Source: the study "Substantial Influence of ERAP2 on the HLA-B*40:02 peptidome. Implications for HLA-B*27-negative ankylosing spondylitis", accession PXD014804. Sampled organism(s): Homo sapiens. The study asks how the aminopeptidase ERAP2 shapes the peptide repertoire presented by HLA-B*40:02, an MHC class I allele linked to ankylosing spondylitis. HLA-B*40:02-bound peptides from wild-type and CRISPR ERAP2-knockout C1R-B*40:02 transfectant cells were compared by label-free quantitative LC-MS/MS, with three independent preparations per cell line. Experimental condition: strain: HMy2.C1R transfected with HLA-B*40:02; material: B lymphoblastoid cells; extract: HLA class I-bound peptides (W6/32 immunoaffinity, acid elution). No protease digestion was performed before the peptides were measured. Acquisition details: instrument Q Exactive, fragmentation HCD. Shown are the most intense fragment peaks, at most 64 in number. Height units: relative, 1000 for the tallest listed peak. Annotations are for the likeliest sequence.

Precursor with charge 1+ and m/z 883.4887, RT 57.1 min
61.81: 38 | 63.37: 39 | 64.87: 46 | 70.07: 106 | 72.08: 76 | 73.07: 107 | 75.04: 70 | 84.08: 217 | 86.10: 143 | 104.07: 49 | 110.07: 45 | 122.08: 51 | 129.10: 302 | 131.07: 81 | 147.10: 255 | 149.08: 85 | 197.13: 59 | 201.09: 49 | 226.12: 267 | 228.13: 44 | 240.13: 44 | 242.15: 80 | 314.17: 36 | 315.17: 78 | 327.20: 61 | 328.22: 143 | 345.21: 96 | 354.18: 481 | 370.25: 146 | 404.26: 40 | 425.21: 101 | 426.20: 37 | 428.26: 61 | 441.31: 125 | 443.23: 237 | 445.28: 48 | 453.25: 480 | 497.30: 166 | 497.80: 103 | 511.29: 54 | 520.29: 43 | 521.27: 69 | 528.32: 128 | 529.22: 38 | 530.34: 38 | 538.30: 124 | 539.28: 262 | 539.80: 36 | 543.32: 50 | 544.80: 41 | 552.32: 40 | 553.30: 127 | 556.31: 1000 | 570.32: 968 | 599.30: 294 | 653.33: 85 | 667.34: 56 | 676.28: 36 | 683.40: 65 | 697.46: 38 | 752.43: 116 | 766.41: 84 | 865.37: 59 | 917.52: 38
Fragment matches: 345.21 y3 +QVV, 570.32 y5 +PQ, 683.40 y6 +L, 201.09 b2 +AE, 314.17 b3 +L, 539.28 b5 +PQ, 667.34 b6 +Q, 766.41 b7 +V, 327.20 y3-H2O, 553.30 y5-NH3, 521.27 b5-H2O, 511.29 a5, 354.18 internal-PQQ, 453.25 internal-PQQV, 70.07 immonium P, 72.08 immonium V, 86.10 immonium L/I
First choice: AELPQQVV, 80%; alternatively AEIPQQVV, 15%
Precursor neutral mass: 882.481 Da
Probably co-isolated: GEKQLPVL, charge 1, m/z 883.53; its peaks: 315.17 b3, 328.22 y3, 441.31 y4, 443.23 b4, 556.31 b5, 697.46 y6, 752.43 b7